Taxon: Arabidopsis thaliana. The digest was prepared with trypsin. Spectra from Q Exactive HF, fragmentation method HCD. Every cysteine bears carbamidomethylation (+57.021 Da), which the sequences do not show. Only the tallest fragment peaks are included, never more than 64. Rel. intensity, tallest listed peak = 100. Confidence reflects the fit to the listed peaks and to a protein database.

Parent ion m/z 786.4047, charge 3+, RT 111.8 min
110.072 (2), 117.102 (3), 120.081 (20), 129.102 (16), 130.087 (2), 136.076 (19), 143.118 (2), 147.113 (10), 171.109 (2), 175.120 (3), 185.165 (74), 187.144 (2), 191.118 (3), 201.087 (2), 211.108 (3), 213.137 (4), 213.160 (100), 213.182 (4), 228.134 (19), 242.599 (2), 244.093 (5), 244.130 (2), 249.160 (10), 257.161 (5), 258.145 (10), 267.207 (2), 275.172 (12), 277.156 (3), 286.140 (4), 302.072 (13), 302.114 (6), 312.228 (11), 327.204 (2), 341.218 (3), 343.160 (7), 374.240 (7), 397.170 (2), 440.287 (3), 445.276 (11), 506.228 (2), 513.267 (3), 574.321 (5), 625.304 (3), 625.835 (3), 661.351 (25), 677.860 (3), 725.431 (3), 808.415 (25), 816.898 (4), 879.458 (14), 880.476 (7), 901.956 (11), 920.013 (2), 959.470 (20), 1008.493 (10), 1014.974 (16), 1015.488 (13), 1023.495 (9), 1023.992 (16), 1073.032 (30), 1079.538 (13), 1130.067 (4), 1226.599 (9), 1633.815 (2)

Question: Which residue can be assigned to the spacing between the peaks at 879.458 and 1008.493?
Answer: The separation is 129.035, consistent with glutamate (E) at residue mass 129.043.

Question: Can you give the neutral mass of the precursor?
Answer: Evaluating 3 × (m/z − 1.00728) gives 2356.192 Da.

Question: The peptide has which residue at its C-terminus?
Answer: Lysine (K).

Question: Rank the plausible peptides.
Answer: VLVQDGIYDKFAEAFSEAVQK (0.99)

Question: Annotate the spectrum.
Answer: 120.081 -> imm. F, 129.102 -> y1-H2O, 130.087 -> y1-NH3, 136.076 -> imm. Y, 147.113 -> y1, 185.165 -> a2, 201.087 -> int(AE), 213.160 -> b2, 228.134 -> int(VQ), 244.093 -> int(QD), 244.130 -> int(DK), 249.160 -> int(IY-CO), 257.161 -> y2-H2O, 258.145 -> y2-NH3, 275.172 -> y2, 277.156 -> int(IY), 286.140 -> int(DGI), 312.228 -> b3, 341.218 -> int(LVQ), 343.160 -> int(VQD), 374.240 -> y3, 440.287 -> b4, 445.276 -> y4, 574.321 -> y5, 661.351 -> y6, 677.860 -> y12++, 808.415 -> y7, 816.898 -> y14++, 879.458 -> y8, 901.956 -> y16++, 959.470 -> y17++, 1008.493 -> y9, 1014.974 -> y18-NH3++, 1023.495 -> y18++, 1023.992 -> y18++ 13C, 1073.032 -> y19++, 1079.538 -> y10, 1226.599 -> y11

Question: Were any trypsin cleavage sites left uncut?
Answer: Missed cleavages: 1; C-terminal to K10.

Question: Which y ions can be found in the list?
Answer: y1, y2, y3, y4, y5, y6, y7, y8, y9, y10, y11, y12, y14, y16, y17, y18 and y19.

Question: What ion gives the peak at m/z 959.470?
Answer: mz=959.470; ion=y17++; description=the last 17 residues (DGIYDKFAEAFSEAVQK), charge 2+